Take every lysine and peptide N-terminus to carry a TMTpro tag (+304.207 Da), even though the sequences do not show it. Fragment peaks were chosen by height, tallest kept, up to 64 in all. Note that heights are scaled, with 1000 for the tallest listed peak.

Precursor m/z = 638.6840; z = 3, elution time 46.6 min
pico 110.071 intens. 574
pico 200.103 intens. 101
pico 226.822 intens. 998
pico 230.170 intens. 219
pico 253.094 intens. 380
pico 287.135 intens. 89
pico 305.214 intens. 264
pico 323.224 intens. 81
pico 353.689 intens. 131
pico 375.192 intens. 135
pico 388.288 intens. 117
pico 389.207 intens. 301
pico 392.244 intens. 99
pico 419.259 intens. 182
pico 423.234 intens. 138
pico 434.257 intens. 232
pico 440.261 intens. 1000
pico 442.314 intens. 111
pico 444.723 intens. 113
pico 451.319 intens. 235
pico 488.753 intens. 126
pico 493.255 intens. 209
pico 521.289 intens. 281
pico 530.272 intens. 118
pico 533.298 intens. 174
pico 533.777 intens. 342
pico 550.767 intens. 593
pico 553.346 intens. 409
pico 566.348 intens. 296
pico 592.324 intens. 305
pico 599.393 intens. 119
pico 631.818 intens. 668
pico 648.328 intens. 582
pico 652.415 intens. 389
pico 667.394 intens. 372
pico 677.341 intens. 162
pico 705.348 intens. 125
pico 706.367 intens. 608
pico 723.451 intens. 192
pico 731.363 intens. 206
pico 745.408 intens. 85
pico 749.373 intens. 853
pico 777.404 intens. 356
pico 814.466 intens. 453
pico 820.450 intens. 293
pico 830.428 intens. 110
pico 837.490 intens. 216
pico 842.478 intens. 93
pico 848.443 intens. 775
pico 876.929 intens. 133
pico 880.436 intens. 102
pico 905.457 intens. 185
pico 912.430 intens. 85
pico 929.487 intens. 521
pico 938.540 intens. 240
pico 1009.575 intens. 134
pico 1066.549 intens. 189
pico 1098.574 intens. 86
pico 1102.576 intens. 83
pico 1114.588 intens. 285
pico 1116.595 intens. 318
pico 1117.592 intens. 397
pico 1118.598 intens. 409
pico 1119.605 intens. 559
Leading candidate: SEANAQATNAVIPPAR
How sure: very high, 99%
Other candidates: n/a
Modifications: only the fixed ones; Formula: C75[13C]7H137N23[15N]2O27; Calculated mass: 1913.0291 Da; Matched intensity: 26%
Fragment annotation:
pico 110.071 intens. 574 (n/a)
pico 200.103 intens. 101 (n/a)
pico 226.822 intens. 998 (n/a)
pico 230.170 intens. 219 (n/a)
pico 253.094 intens. 380 (n/a)
pico 287.135 intens. 89 (internal ATN)
pico 305.214 intens. 264 (whole tag)
pico 323.224 intens. 81 (n/a)
pico 353.689 intens. 131 (n/a)
pico 375.192 intens. 135 (n/a)
pico 388.288 intens. 117 (n/a)
pico 389.207 intens. 301 (n/a)
pico 392.244 intens. 99 (b1)
pico 419.259 intens. 182 (n/a)
pico 423.234 intens. 138 (y4-NH3)
pico 434.257 intens. 232 (n/a)
pico 440.261 intens. 1000 (y4)
pico 442.314 intens. 111 (n/a)
pico 444.723 intens. 113 (n/a)
pico 451.319 intens. 235 (n/a)
pico 488.753 intens. 126 (n/a)
pico 493.255 intens. 209 (n/a)
pico 521.289 intens. 281 (b2)
pico 530.272 intens. 118 (n/a)
pico 533.298 intens. 174 (n/a)
pico 533.777 intens. 342 (n/a)
pico 550.767 intens. 593 (n/a)
pico 553.346 intens. 409 (y5)
pico 566.348 intens. 296 (n/a)
pico 592.324 intens. 305 (b3)
pico 599.393 intens. 119 (n/a)
pico 631.818 intens. 668 (n/a)
pico 648.328 intens. 582 (n/a)
pico 652.415 intens. 389 (y6)
pico 667.394 intens. 372 (n/a)
pico 677.341 intens. 162 (n/a)
pico 705.348 intens. 125 (n/a)
pico 706.367 intens. 608 (b4)
pico 723.451 intens. 192 (y7)
pico 731.363 intens. 206 (n/a)
pico 745.408 intens. 85 (n/a)
pico 749.373 intens. 853 (n/a)
pico 777.404 intens. 356 (b5)
pico 814.466 intens. 453 (n/a)
pico 820.450 intens. 293 (n/a)
pico 830.428 intens. 110 (n/a)
pico 837.490 intens. 216 (y8)
pico 842.478 intens. 93 (n/a)
pico 848.443 intens. 775 (n/a)
pico 876.929 intens. 133 (n/a)
pico 880.436 intens. 102 (n/a)
pico 905.457 intens. 185 (b6)
pico 912.430 intens. 85 (n/a)
pico 929.487 intens. 521 (n/a)
pico 938.540 intens. 240 (y9)
pico 1009.575 intens. 134 (y10)
pico 1066.549 intens. 189 (n/a)
pico 1098.574 intens. 86 (n/a)
pico 1102.576 intens. 83 (n/a)
pico 1114.588 intens. 285 (n/a)
pico 1116.595 intens. 318 (n/a)
pico 1117.592 intens. 397 (n/a)
pico 1118.598 intens. 409 (n/a)
pico 1119.605 intens. 559 (n/a)

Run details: The protease used was trypsin. Spectra were acquired on Orbitrap Fusion Lumos.